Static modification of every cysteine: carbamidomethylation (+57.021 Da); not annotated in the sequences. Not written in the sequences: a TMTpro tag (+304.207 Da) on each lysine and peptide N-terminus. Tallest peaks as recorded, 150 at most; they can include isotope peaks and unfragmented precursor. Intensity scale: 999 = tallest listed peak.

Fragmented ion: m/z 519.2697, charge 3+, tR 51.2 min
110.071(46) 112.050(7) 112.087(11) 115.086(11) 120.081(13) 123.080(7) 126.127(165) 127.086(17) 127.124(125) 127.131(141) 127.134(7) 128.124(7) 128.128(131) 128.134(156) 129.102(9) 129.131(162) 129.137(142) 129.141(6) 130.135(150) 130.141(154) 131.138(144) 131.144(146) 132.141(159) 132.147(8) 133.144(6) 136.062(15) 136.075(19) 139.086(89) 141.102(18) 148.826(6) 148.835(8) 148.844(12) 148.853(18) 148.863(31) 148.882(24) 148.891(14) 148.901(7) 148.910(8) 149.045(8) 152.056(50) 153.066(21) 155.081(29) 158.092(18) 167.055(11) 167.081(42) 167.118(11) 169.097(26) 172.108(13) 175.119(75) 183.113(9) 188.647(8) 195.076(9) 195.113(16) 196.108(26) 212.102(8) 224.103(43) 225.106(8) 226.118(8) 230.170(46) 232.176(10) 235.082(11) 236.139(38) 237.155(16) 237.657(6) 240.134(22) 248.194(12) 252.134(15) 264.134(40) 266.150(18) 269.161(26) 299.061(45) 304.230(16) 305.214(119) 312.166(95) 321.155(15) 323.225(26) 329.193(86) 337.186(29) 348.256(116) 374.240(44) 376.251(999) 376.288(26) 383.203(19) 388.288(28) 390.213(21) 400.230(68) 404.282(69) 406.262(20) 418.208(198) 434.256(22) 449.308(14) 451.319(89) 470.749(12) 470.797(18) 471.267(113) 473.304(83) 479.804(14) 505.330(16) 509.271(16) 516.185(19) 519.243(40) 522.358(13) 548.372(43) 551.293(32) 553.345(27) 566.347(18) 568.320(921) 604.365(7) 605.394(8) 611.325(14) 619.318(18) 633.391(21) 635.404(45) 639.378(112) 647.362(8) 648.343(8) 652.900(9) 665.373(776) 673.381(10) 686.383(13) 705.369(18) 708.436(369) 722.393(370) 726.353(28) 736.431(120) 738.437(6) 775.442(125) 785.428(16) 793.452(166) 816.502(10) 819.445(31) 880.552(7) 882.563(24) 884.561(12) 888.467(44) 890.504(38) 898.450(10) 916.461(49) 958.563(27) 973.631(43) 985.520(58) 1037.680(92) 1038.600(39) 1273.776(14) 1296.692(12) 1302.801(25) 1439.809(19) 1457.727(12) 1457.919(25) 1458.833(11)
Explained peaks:
y(1)+ +R 175.119
y(3)+ +PG 329.193
y(4)+ +A 400.230
y(5)+ +A 471.267
y(5)++ 236.139
y(6)+ +P 568.320
y(7)+ +P 665.373
y(8)+ +G 722.393
y(9)+ +P 819.445
b(1)+ +A 376.251
b(2)+ +P 473.304
y(1)-NH3+ 158.092
y(3)-NH3+ 312.166
y(4)-NH3+ 383.203
y(6)-NH3+ 551.293
y(7)-NH3+ 648.343
y(8)-NH3+ 705.369
y(10)-H3PO4+ 888.467
y(11)-H3PO4+ 985.520
b(4)-H3PO4+ 639.378
b(5)-H3PO4+ 736.431
b(6)-H3PO4+ 793.452
b(7)-H3PO4+ 890.504
a(1)+ 348.256
int(PG-CO) 127.086
int(PA-CO) 141.102
int(PG) 155.081
int(PP-CO) 167.118
int(PA) 169.097
int(PP) 195.113
int(APG) 226.118
int(PAA) 240.134
int(PGP) 252.134
int(PPA) 266.150
int(PPAA) 337.186
int(PPS(ph)PG) 516.185
imm. R-NH3 112.087
tag ion 305.214
tag reporter 126.127
tag reporter 127.124
tag reporter 127.131
tag reporter 127.134
tag reporter 128.124
tag reporter 128.128
tag reporter 128.134
tag reporter 129.131
tag reporter 129.137
tag reporter 129.141
tag reporter 130.135
tag reporter 130.141
tag reporter 131.138
tag reporter 131.144
tag reporter 132.141
tag reporter 132.147
tag reporter 133.144
Call: APPS(ph)PGPPAAPGR, probability 0.99
Mods: phosphorylation on S4 | Formula: C60[13C]7H108N17[15N]2O21P | Intensity explained: 71% | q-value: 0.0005 | Source protein: Microtubule cross-linking factor 1 (Mtcl1, Q3UHU5) | Neutral mass: 1554.787 Da | Order not fixed by the main ion series: P3-S4, P11-G12

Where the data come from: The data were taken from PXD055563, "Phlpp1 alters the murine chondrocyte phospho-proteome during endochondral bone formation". The sample material stems from Mus musculus. Sample details: material: chondrocytes; extract: phosphopeptide enriched (Fe-NTA); fraction: 02. enzyme=trypsin. The mass spectrometer was Orbitrap Fusion Lumos.